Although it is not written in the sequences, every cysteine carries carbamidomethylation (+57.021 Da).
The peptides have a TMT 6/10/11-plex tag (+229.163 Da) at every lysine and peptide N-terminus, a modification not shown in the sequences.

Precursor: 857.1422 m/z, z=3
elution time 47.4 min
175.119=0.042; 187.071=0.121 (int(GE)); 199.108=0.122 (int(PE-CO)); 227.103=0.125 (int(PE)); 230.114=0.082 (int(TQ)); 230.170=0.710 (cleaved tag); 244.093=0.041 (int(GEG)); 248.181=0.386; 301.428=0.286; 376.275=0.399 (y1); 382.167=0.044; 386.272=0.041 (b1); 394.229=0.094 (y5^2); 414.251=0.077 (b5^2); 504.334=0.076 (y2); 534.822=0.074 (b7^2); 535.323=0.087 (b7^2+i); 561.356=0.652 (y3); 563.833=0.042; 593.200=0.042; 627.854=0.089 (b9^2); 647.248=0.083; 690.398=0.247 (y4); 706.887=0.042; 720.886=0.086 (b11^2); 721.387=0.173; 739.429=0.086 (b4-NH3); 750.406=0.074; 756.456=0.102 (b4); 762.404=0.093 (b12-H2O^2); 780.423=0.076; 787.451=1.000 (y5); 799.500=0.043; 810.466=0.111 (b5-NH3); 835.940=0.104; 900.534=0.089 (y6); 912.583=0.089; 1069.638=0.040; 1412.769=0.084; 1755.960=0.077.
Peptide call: RELQALQGEGETQLPEGQK, 0.99
Modified residues: only the fixed ones; Elemental formula: C104[13C]8H187N29[15N]2O37; Calculated mass: 2568.3913 Da; Bond coverage: 12 of 18; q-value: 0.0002; From protein: Unconventional myosin-VIIa (Myo7a, P97479); Organism: Mus musculus; Observed mass: 2568.405 Da; Order not shown by the fragments: E2-Q4, L6-Q7, G8-E9, G10-E11, T12-Q13

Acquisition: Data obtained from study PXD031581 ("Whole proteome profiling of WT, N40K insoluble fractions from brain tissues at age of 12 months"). This one is from Mus musculus. The sample: run type: fraction series; material: hippocampus; time: 12 months of age; extract: RIPA-insoluble fraction (8 M urea, 2% SDS); tmt mix: wild type and N40K transgenic; fraction: 33. The enzyme used for digestion was trypsin. Acquired on Q Exactive HF with HCD.